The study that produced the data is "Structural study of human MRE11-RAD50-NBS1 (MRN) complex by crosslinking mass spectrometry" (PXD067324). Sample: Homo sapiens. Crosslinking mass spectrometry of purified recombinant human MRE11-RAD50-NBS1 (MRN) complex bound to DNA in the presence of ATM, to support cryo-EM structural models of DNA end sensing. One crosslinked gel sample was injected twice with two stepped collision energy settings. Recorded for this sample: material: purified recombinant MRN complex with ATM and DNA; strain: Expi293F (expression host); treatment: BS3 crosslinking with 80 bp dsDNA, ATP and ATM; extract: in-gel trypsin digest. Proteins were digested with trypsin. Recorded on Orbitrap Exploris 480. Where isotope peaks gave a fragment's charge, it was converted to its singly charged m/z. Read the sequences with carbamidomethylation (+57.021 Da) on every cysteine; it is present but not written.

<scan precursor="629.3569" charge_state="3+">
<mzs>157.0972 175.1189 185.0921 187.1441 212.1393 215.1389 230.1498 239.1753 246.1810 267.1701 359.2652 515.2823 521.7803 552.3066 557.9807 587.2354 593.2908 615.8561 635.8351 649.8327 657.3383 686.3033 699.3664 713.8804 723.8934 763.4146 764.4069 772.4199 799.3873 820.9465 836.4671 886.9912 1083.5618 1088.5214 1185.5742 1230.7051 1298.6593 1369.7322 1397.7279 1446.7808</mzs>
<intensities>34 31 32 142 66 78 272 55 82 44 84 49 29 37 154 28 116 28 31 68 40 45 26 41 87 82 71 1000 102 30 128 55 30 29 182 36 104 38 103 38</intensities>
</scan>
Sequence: ITKPSEGTTLRVEDLVK - strong
Modified residues: none
Calculated mass: 1885.0520 Da
Error: -1.7 ppm
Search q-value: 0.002
From protein: Double-strand break repair protein MRE11 (MRE11, P49959)
Position in protein: 418-434
Observed mass: 1885.049 Da
Order taken from the database: S5-E6, G7-D14, V16-K17
Annotated peaks: 246.18: y2 | 359.27: y3 | 1230.71: y11 | 615.86: y11(2+) | 1446.78: y13 | 723.89: y13(2+) | 772.42: y14(2+) | 515.28: y14(3+) | 836.47: y15(2+) | 557.98: y15(3+) | 886.99: y16(2+) | 215.14: b2 | 764.41: b14(2+) | 820.95: b15(2+) | 763.41: y14-18(2+) | 187.14: a2 | 157.10: int(PS-28) | 185.09: int(PS) | 212.14: int(TK-18) | 230.15: int(TK)